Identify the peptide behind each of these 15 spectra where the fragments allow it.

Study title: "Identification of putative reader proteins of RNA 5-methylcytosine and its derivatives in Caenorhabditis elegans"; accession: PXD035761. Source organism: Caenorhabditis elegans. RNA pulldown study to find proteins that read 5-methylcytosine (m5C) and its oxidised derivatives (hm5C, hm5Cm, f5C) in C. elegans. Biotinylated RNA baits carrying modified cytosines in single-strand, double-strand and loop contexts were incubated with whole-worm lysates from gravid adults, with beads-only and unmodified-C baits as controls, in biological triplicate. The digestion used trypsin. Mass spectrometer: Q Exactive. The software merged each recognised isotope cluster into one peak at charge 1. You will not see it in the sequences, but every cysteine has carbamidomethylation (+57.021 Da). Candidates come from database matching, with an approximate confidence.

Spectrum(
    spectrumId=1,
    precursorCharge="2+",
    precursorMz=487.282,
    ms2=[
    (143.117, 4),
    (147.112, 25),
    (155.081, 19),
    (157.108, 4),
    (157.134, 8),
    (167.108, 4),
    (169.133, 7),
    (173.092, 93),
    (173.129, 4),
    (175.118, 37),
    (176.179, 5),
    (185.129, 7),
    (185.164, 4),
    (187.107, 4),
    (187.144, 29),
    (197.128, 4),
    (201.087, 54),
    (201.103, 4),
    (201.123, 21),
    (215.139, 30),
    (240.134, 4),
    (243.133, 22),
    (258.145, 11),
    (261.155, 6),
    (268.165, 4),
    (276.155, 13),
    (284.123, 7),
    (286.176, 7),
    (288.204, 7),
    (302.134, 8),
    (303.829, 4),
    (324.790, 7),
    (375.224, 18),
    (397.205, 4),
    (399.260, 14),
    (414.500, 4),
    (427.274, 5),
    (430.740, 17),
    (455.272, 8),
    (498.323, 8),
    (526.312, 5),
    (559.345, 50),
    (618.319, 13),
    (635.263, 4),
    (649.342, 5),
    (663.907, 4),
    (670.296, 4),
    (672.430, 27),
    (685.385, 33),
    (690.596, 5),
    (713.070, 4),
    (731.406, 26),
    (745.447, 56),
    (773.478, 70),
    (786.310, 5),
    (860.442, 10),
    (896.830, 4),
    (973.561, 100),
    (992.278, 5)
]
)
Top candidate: AETLALVEK (confidence 90%)
Modified residues: none
Formula: C43H76N10O15
Theoretical neutral mass: 972.5492 Da
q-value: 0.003
Measured neutral mass: 972.549 Da
Order not fixed by the main ion series: A1-E2, A5-L6
What each peak is: y1 = 147.112 | y2 = 276.155 | y3 = 375.224 | y5 = 559.345 | y6 = 672.430 | y7 = 773.478 | b2 = 201.087 | b3 = 302.134 | y2-H2O = 258.145 | b3-H2O = 284.123 | b4-H2O = 397.205 | a2 = 173.092 | prec = 973.561 | internal-TLA-H2O = 268.165 | internal-TLA = 286.176 | internal-TLAL = 399.260

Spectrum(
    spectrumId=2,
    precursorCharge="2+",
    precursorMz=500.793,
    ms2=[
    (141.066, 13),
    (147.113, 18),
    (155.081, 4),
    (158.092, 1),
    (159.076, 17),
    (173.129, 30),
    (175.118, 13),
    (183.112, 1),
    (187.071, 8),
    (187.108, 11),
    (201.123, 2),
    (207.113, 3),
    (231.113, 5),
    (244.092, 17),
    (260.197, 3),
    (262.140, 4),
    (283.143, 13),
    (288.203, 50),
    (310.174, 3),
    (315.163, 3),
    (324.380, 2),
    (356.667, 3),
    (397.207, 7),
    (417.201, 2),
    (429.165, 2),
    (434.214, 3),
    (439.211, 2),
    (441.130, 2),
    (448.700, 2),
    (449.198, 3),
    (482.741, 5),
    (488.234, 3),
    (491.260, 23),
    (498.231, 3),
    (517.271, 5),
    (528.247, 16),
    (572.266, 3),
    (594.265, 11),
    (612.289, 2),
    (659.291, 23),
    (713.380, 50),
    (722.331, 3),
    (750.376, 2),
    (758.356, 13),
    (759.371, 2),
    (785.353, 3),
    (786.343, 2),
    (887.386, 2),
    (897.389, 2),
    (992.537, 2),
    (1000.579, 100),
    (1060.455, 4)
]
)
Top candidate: no peptide assigned
Measured neutral mass: 999.571 Da

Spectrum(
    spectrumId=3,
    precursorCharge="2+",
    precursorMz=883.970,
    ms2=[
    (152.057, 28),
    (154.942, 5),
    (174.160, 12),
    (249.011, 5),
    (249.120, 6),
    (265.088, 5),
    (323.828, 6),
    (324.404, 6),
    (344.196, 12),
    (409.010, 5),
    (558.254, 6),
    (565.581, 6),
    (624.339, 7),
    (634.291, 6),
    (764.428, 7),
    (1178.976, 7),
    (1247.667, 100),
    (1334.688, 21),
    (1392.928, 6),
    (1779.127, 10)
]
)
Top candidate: LTFASPDTAVFSNAVVK (confidence 60%)
Measured neutral mass: 1765.925 Da
What each peak is: y7 = 764.428 | y12 = 1247.667 | y12^2+ = 624.339 | y13 = 1334.688 | b3-H2O = 344.196

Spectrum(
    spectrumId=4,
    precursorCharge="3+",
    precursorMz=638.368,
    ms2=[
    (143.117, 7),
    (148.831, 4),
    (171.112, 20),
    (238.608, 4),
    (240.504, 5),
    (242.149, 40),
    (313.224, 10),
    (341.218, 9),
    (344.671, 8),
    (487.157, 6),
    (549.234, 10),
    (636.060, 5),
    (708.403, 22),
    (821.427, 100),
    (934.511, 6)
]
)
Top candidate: no confident match
Measured neutral mass: 1912.082 Da

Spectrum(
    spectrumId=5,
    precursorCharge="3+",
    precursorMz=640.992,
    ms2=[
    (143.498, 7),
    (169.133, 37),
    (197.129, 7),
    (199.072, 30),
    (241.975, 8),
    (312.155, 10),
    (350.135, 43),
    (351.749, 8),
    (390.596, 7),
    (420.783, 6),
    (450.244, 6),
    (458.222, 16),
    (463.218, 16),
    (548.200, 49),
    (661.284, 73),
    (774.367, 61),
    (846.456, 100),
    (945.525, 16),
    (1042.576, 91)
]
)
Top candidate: unknown
Measured neutral mass: 1919.954 Da

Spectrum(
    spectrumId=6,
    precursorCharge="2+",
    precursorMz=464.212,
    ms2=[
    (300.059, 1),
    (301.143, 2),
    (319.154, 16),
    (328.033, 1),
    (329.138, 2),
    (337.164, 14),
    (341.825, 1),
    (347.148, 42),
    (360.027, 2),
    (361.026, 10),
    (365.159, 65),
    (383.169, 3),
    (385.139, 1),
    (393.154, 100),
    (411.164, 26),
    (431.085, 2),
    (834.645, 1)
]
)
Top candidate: no peptide assigned
Measured neutral mass: 926.409 Da

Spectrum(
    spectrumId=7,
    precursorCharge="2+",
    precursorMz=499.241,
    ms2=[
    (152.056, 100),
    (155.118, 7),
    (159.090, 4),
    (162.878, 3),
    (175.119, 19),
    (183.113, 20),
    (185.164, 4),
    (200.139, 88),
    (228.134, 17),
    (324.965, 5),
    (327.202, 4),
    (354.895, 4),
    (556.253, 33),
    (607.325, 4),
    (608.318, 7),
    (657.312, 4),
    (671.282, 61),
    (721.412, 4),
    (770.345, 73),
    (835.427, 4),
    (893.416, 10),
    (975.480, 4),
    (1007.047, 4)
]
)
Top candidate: NLVDSYMR (confidence 80%)
Measured neutral mass: 996.467 Da
What each peak is: y1 = 175.119 | y4 = 556.253 | y5 = 671.282 | y6 = 770.345 | b2 = 228.134 | b3 = 327.202 | a2 = 200.139

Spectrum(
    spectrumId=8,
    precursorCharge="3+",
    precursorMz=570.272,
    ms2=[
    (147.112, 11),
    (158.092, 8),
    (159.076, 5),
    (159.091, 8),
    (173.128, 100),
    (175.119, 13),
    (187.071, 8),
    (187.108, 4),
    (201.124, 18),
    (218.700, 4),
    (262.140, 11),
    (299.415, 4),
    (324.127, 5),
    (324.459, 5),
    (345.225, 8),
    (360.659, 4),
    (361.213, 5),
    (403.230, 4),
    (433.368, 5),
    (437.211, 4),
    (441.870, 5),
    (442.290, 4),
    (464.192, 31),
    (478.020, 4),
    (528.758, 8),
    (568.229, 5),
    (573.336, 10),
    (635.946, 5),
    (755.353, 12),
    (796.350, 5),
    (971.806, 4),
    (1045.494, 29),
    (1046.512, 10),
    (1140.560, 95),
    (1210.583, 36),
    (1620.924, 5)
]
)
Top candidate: TVYYHPQMNDVVDK (confidence 75%)
Measured neutral mass: 1707.794 Da
What each peak is: y1 = 147.112 | y2 = 262.140 | y3 = 361.213 | y9 = 1045.494 | b2 = 201.124 | a2 = 173.128 | internal-YYH = 464.192

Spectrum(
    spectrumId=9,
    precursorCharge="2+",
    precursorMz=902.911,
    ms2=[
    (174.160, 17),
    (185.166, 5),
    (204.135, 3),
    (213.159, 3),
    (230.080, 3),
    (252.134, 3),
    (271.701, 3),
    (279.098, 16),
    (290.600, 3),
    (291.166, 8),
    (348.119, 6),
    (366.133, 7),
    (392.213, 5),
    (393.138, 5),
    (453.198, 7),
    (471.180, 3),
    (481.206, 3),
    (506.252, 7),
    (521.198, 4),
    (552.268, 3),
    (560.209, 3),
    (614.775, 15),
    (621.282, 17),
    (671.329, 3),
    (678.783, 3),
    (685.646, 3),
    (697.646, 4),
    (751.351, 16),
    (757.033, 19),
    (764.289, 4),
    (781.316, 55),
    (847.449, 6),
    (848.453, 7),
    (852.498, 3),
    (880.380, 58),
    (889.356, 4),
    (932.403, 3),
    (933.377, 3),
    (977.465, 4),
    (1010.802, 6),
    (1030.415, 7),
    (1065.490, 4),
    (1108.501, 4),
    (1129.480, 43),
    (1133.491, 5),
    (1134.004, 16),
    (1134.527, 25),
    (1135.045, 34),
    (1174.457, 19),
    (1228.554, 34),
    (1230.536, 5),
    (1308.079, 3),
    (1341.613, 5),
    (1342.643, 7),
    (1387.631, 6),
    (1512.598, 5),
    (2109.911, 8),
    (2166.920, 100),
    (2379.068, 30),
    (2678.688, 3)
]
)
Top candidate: not identified
Measured neutral mass: 1803.807 Da

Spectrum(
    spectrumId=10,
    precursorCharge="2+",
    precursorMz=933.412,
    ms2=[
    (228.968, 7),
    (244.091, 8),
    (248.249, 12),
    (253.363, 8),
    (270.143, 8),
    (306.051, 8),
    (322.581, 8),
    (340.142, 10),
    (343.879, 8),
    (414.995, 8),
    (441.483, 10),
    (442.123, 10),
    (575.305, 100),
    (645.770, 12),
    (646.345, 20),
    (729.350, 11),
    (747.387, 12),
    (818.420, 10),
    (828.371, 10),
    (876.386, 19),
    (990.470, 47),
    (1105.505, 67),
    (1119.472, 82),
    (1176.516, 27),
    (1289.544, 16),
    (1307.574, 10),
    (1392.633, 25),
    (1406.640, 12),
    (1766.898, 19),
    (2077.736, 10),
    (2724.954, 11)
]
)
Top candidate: unknown
Measured neutral mass: 1864.809 Da

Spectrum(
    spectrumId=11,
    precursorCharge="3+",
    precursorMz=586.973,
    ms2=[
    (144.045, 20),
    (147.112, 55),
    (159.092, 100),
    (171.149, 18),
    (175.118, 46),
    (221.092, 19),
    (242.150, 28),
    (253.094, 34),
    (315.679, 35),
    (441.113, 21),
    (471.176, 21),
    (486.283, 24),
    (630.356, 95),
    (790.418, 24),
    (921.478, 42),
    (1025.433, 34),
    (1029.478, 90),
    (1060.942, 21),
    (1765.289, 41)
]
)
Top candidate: no reliable match
Measured neutral mass: 1757.897 Da

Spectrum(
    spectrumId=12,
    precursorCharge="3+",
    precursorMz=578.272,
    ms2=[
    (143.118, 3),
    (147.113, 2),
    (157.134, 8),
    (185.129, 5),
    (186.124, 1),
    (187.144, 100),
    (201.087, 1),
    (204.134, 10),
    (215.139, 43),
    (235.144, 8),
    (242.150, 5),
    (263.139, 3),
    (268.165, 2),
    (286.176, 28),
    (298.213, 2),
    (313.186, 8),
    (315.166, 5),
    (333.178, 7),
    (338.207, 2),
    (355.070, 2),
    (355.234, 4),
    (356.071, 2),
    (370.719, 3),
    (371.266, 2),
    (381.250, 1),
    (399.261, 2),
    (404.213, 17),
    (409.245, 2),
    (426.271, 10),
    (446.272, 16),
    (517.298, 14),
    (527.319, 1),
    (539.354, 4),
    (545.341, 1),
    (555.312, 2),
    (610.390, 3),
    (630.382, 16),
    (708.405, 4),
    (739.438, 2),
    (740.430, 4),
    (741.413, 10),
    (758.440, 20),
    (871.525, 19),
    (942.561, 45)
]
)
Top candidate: no reliable match
Measured neutral mass: 1731.794 Da

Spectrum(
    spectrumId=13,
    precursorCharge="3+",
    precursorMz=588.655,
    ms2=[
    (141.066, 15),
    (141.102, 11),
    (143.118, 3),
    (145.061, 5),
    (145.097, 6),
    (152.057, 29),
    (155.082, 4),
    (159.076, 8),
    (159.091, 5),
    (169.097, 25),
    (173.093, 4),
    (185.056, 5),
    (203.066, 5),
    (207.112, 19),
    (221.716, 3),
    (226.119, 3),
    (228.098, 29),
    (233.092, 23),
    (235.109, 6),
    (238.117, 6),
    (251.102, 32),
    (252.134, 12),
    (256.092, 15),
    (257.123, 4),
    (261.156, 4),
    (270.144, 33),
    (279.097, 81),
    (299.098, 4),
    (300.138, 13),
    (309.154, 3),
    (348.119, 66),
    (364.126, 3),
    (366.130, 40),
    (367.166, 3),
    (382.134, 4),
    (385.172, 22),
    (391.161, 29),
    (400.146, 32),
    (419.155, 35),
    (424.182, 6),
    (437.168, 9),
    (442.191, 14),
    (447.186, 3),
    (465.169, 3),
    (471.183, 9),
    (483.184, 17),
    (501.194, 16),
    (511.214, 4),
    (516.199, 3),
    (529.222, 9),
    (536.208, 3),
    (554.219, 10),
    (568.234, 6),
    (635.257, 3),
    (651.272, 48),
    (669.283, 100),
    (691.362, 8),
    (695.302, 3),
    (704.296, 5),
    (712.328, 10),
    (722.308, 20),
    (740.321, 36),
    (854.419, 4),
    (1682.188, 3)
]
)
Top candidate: VAAQIISNIYSLTENK (confidence 35%)
Measured neutral mass: 1762.943 Da
What each peak is: y2 = 261.156 | y6 = 691.362 | y7 = 854.419 | a2 = 143.118

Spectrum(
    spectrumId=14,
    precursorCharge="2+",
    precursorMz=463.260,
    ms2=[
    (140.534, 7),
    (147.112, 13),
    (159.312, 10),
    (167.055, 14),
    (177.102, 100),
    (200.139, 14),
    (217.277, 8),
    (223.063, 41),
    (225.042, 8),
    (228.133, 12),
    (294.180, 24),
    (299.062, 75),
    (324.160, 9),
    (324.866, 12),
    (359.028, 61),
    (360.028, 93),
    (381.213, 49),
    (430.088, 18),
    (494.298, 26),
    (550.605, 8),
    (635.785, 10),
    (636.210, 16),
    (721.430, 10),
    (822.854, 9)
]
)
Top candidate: GFNLISFK (confidence 90%)
Modified residues: none
Formula: C45H68N10O11
Theoretical neutral mass: 924.5069 Da
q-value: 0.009
Measured neutral mass: 924.505 Da
Order not fixed by the main ion series: G1-F2, N3-L4
What each peak is: y1 = 147.112 | y2 = 294.180 | y3 = 381.213 | y4 = 494.298 | y6 = 721.430 | a2 = 177.102

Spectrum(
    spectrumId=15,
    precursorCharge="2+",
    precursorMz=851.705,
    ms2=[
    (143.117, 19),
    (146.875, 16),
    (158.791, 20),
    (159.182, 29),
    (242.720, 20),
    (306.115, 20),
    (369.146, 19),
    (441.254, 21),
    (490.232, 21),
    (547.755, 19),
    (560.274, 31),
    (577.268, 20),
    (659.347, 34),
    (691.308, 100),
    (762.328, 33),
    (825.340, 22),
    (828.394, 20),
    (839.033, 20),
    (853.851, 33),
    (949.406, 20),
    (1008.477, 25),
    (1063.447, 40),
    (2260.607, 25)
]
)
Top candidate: unidentified
Measured neutral mass: 1701.395 Da